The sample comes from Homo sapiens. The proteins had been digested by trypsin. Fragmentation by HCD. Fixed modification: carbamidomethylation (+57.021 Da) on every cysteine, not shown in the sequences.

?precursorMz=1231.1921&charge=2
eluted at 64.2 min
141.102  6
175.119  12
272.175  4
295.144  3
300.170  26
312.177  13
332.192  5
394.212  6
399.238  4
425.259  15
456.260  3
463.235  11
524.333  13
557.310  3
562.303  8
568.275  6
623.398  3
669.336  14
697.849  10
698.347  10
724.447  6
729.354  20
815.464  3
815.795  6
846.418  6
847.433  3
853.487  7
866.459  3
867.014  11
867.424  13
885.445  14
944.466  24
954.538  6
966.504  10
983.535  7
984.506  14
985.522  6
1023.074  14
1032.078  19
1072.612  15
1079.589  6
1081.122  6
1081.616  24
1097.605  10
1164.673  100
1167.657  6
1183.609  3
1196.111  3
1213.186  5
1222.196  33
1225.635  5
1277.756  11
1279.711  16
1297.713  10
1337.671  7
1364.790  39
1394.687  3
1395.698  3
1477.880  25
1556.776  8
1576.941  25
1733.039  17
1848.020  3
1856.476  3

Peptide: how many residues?
23 residues.

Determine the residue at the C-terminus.
R, that is, arginine.

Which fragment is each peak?
175.119 (y1 +R), 312.177 (y2 +H), 425.259 (y3 +L), 524.333 (y4 +V), 623.398 (y5 +V), 724.447 (y6 +T), 853.487 (y7 +E), 954.538 (y8 +T), 1164.673 (y10 +PL), 1277.756 (y11 +I), 1364.790 (y12 +S), 1477.880 (y13 +I), 1576.941 (y14 +V), 1733.039 (y16 +GV), 867.014 (y16 2+), 1032.078 (y20 2+), 1081.616 (y21 2+ +V), 300.170 (b2 +LW), 399.238 (b3 +V), 456.260 (b4 +G), 557.310 (b5 +T), 729.354 (b7 +GN(deam)), 885.445 (b9 +GV), 984.506 (b10 +V), 1097.605 (b11 +I), 1297.713 (b13 +SI), 1023.074 (y20-H2O 2+), 1072.612 (y21-H2O 2+), 867.424 (b9-H2O), 966.504 (b10-H2O), 1079.589 (b11-H2O), 1279.711 (b13-H2O), 272.175 (a2), 1222.196 (prec-H2O 2+)

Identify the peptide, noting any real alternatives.
1. LWVGTGN(deam)GVVISIPLTETVVLHR [99%]

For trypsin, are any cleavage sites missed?
Count: 0.

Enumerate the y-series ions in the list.
y1, y2, y3, y4, y5, y6, y7, y8, y10, y11, y12, y13, y14, y16, y20 and y21.

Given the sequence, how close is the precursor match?
The error is -1.8 ppm relative to the theoretical m/z of 1231.1943.

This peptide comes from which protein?
C-Jun-amino-terminal kinase-interacting protein 3 (MAPK8IP3, Q9UPT6), residues 1157 to 1179.